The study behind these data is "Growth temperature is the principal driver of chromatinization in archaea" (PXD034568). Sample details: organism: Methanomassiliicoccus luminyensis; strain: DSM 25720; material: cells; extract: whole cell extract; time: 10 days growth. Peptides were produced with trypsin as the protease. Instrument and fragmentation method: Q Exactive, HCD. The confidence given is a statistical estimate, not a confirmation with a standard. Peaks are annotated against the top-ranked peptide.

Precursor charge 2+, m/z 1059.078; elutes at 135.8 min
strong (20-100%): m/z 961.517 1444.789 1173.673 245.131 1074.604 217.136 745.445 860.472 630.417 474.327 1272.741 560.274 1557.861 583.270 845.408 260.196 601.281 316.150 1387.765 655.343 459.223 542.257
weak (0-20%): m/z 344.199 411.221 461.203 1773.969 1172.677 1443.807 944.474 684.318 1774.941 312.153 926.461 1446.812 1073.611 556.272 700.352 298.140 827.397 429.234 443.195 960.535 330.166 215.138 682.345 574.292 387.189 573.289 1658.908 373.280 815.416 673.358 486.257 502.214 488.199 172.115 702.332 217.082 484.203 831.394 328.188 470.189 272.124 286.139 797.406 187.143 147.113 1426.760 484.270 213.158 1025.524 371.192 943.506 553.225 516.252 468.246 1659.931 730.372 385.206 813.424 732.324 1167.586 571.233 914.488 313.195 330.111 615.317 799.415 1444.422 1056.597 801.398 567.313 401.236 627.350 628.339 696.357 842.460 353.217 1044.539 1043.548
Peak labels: y1 (147.113); int(IT-CO) (187.143); int(LV) (213.158); int(IT) (215.138); int(TN[Deamidated]) (217.082); a2 (217.136); b2 (245.131); y2 (260.196); int(DGV) (272.124); int(LGD) (286.139); int(DSL-H2O) (298.140); int(ITN[Deamidated]-H2O) (312.153); int(DSL) (316.150); int(LVD) (328.188); int(ITN[Deamidated]) (330.166); b3 (344.199); y3 (373.280); int(GDIV) (385.206); int(VITN[Deamidated]) (429.234); b4 (459.223); y4 (474.327); y6 (630.417); y7 (745.445); b8 (831.394); y8-H2O (842.460); y8 (860.472); b9-H2O (926.461); y9-H2O (943.506); b9 (944.474); y9 (961.517); b10-H2O (1025.524); b10 (1043.548); y10-H2O (1056.597); y10 (1074.604); y11 (1173.673); y16 (1658.908)
Match: MLVDSLGDIVITN[Deamidated]DGVTILK 99%
Elemental formula: C93H161N21O32S
Calculated monoisotopic mass: 2116.1337 Da
Share of listed intensity explained: 54%
Bond coverage: 14 of 19
Neutral mass: 2116.141 Da
Order not shown by the fragments: M1-L2, S5-D8, G15-V16